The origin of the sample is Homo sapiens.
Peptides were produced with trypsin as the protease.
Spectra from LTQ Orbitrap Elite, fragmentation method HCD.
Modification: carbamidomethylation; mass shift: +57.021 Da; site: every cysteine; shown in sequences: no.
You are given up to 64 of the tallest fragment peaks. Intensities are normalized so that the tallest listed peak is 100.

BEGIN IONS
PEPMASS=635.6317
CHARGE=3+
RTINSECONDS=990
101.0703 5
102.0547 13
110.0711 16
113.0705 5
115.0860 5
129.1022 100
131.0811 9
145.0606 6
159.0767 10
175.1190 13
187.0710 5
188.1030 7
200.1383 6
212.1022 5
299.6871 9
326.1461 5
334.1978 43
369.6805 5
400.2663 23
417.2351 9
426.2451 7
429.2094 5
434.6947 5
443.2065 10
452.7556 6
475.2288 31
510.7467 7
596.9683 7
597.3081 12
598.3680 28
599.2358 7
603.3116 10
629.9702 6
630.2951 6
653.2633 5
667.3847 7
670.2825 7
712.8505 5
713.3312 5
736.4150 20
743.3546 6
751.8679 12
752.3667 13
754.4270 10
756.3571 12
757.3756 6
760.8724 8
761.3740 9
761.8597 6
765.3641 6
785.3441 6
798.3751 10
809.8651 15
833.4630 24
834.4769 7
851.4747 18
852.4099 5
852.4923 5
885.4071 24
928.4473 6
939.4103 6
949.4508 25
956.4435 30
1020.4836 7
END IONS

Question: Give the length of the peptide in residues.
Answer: The peptide is 18 residues long.

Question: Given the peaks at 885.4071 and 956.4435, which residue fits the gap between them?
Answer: The peaks are 71.0364 apart, matching alanine (A) with residue mass 71.0371.

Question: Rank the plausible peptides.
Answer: {"SAKPNNSGEAPSS(ph)PTPKR": "98%"}

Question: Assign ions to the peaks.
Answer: 102.05 immonium E, 131.08 a2, 145.06 int. SG, 159.08 b2, 175.12 y1, 187.07 int. GE, 200.14 int. AK, 212.10 int. PN, 299.69 y5++, 326.15 int. PNN, 334.20 y6-H3PO4++, 369.68 b8-H2O++, 400.27 y3, 426.25 y8-H3PO4++, 434.69 b9-NH3++, 443.21 b9++, 475.23 y8++, 510.75 y9++, 598.37 y5, 667.38 y6-H3PO4, 754.43 y7-H3PO4, 756.36 b8, 760.87 y15-H3PO4++, 761.37 y15-H3PO4++ M+1, 765.36 y6, 809.87 y15++, 851.47 y8-H3PO4, 885.41 b9, 928.45 a10, 939.41 b10-NH3, 949.45 y8, 956.44 b10, 1020.48 y9